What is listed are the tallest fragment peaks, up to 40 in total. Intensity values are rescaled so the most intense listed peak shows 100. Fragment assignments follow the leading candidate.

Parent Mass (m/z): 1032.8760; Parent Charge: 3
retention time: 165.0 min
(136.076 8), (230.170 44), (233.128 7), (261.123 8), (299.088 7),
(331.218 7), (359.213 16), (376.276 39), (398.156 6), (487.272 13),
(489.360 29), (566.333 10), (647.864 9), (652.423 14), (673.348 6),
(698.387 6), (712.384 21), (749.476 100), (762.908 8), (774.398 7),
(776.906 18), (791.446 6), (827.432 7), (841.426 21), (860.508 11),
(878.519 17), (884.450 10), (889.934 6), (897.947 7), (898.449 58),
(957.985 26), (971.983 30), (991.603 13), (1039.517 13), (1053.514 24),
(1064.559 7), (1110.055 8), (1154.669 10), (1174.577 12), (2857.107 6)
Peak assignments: 376.276 y1 +K[TMT6plex] | 489.360 y2 +L | 652.423 y3 +Y | 749.476 y4 +P | 878.519 y5 +E | 991.603 y6 +L | 1154.669 y7 +Y | 359.213 b1 +[TMT6plex]-E | 487.272 b2 +Q | 673.348 b3 +W | 774.398 b4 +T | 566.333 b5++ +K[TMT6plex] | 647.864 b6++ +Y | 712.384 b7++ +E | 776.906 b8++ +E | 841.426 b9++ +E | 898.449 b10++ +N | 971.983 b11++ +F | 1053.514 b12++ +Y | 1110.055 b13++ +L | 1174.577 b14++ +E | 860.508 y5-H2O | 889.934 b10-NH3++ | 331.218 a1 | 233.128 int PY-CO | 261.123 int PY | 136.076 Imm-Y | 230.170 whole tag
ID: [TMT6plex]-EQWTK[TMT6plex]YEEENFYLEPYLK[TMT6plex]
Posterior probability: 99%
PTMs: a TMT 6/10/11-plex tag on the N-terminus, a TMT 6/10/11-plex tag on K5 and a TMT 6/10/11-plex tag on K18
Precursor mass error: -1.2 ppm
Intensity explained: 84%
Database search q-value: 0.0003
Source protein: Cytochrome b-c1 complex subunit 7 (UQCRB, P14927)
Observed mass: 3095.606 Da
Order not fixed by the main ion series: none

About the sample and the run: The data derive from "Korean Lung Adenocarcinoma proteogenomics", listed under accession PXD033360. The specimen is from Homo sapiens. Recorded for this sample: material: lung tissue; clinical group: never-smoker lung adenocarcinoma without EGFR or ALK alteration; extract: tryptic peptides, high-pH reversed-phase fraction, global proteome; fraction: 12. enzyme=trypsin. The instrument was Q Exactive, and the fragmentation method was HCD.